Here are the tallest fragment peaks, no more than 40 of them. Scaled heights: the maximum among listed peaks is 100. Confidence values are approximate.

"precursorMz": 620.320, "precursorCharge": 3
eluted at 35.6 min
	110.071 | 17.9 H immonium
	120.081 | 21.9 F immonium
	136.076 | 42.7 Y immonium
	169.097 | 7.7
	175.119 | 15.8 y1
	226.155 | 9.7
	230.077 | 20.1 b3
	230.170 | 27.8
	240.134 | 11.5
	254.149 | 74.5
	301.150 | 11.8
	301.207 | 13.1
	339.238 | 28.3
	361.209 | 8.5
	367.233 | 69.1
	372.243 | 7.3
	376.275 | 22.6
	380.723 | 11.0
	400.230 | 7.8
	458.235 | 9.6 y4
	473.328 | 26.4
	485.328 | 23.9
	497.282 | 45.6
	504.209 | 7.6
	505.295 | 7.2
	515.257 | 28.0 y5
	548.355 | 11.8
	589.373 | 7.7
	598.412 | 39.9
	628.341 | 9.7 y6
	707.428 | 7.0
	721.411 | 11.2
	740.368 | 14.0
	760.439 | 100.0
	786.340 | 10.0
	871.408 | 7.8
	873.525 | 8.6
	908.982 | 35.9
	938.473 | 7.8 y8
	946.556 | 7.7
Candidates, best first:
* GGDVVGVHTVYFLGPGER [strong]
Elemental formula: C84H127N23O25
Bonds covered: 6 of 17
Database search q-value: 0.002
Organism: Oceanidesulfovibrio marinus
Observed mass: 1857.938 Da

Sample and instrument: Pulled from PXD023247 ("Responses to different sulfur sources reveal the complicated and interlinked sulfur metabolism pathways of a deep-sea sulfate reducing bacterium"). The sample comes from Oceanidesulfovibrio marinus. Recorded for this sample: run type: fraction series; strain: CS1; material: cells. The peptides come from proteins digested with trypsin. Tandem mass spectra were obtained on Q Exactive Plus by means of HCD fragmentation.